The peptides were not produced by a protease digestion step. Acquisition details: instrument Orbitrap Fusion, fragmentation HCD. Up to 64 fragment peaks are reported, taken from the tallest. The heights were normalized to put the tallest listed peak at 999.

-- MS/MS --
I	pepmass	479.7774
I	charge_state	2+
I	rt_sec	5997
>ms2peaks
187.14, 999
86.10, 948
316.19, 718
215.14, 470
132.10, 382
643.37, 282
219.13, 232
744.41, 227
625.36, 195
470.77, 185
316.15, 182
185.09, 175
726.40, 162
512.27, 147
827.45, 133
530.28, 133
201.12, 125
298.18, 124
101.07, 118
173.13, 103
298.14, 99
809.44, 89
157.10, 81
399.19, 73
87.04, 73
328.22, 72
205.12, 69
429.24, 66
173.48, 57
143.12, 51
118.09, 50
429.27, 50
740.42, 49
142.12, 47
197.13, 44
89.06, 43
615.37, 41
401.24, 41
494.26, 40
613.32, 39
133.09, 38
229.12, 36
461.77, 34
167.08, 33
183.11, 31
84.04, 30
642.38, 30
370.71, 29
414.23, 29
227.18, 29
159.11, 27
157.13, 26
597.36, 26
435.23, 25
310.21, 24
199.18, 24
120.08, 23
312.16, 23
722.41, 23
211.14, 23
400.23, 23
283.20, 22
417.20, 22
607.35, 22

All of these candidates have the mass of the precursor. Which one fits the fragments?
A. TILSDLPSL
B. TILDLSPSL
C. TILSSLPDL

(A)
Counting the matched b and y ions gives 11 for A, 9 for B and 6 for C.

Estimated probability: 99%
Labelled peaks: immonium L/I = 86.10, y(1) = 132.10, internal-PS-28 = 157.10, internal-PS-18 = 167.08, internal-PS = 185.09, a(2) = 187.14, b(2)-18 = 197.13, internal-IL-28 = 199.18, y(2)-18 = 201.12, internal-LP = 211.14, b(2) = 215.14, y(2) = 219.13, internal-IL = 227.18, internal-DL = 229.12, internal-LSD-18 = 298.14, y(3)-18 = 298.18, b(3)-18 = 310.21, internal-LSD = 316.15, y(3) = 316.19, b(3) = 328.22, internal-ILSD = 429.24, y(4) = 429.27, precursor-18^2+ = 470.77, b(5)-18 = 512.27, b(5) = 530.28, y(6)-18 = 613.32, a(6) = 615.37, b(6)-18 = 625.36, b(6) = 643.37, b(7)-18 = 722.41, y(7)-18 = 726.40, b(7) = 740.42, y(7) = 744.41, b(8)-18 = 809.44, b(8) = 827.45